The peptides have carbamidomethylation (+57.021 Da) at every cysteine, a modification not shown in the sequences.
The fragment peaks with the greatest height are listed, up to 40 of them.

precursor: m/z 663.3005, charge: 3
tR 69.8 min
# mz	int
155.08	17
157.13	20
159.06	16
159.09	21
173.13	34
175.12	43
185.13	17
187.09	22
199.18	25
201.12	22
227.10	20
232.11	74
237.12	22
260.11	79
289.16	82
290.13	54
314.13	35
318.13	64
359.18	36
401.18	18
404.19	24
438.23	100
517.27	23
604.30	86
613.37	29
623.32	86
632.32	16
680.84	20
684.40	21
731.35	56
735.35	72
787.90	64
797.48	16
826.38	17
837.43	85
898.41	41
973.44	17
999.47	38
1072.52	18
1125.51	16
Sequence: CVVPESPGYTYMSLDGGR 99%
Modified residues: only the fixed ones | Monoisotopic mass: 1986.8815 Da | Explained intensity: 41% | Cleavages seen: 11 of 17 | Observed mass: 1986.880 Da | Residues the ladder does not order: C1-V2, P4-G8
Annotated peaks: 604.30 y6, 289.16 y3, 260.11 b2, 232.11 a2, 735.35 y7, 175.12 y1, 898.41 y8, 999.47 y9, 359.18 b3, 314.13 int PES, 404.19 y4, 517.27 y5, 826.38 b8

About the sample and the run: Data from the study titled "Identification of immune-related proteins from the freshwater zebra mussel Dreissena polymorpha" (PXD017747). The sample was sourced from Dreissena polymorpha. The proteins had been digested by trypsin. Measurements were performed with Q Exactive HF as the instrument.